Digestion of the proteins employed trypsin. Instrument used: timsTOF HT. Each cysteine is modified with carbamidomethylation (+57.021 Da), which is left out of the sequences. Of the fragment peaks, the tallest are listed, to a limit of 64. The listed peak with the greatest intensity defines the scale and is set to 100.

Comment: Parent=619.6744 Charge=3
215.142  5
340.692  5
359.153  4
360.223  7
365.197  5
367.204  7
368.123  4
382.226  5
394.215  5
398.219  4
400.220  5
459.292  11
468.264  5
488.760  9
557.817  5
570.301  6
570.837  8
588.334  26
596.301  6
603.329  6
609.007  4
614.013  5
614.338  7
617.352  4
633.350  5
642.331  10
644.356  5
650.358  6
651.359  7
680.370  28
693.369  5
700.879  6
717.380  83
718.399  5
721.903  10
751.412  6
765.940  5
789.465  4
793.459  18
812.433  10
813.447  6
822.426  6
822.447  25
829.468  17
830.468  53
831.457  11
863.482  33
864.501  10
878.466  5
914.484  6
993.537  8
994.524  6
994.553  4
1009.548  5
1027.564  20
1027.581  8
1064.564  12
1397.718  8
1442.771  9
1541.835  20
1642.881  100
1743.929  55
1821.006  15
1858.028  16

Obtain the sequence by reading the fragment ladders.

Precursor record: m/z 619.6744 | charge 3+ | neutral mass 1856.001 Da.

y fragments, read from the C-terminus, starting with one water and one proton (19.018):
y? 360.223: +341.205 = a gap, left open
y? 459.292: +99.069 = V
y? 588.334: +129.042 = E
y? 717.380: +129.046 = E
y? 830.468: +113.088 = L/I
y? 993.537: +163.069 = Y
y? 1064.564: +71.027 = A
y? 1442.771: +378.207 = a gap, left open
y? 1541.835: +99.064 = V
y? 1642.881: +101.046 = T
y? 1743.929: +101.048 = T
Between the last y ion and the whole peptide (MH+): 113.08 = L/I

The b series goes from the N-terminus, and its starting value is a proton (1.007):
b2 215.142: +214.135 = possibly L/I + T
b? 680.370: +465.228 = a gap, left open
b? 793.459: +113.089 = L/I
b? 864.501: +71.042 = A
b? 1027.564: +163.063 = Y

b 680.370 plus y 1442.771 differs from the neutral mass plus two protons by 265.13 = possibly H + Q

Putting the steps together: LTTV(265.13 Da)LAYLEEV(341.205 Da). This is not a full sequence. I and L are not distinguished.

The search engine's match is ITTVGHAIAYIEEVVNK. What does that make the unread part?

Gap 265.13 -> GHA (265.117)
Gap 341.205 -> VNK (341.206)
Whole peptide: calculated 1856.004 Da, measured 1856.001.

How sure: 0.99
Annotation: y3 = 360.223 | y4 = 459.292 | y5 = 588.334 | y6 = 717.380 | y7 = 830.468 | y8 = 993.537 | y9 = 1064.564 | y12^2 = 693.369 | y13 = 1442.771 | y14 = 1541.835 | y15 = 1642.881 | y16 = 1743.929 | b2 = 215.142 | b7 = 680.370 | b7^2 = 340.692 | b8 = 793.459 | b9 = 864.501 | b10 = 1027.564 | y7-NH3 = 813.447 | y8-NH3^2 = 488.760 | b10-H2O = 1009.548 | VGHA internal = 365.197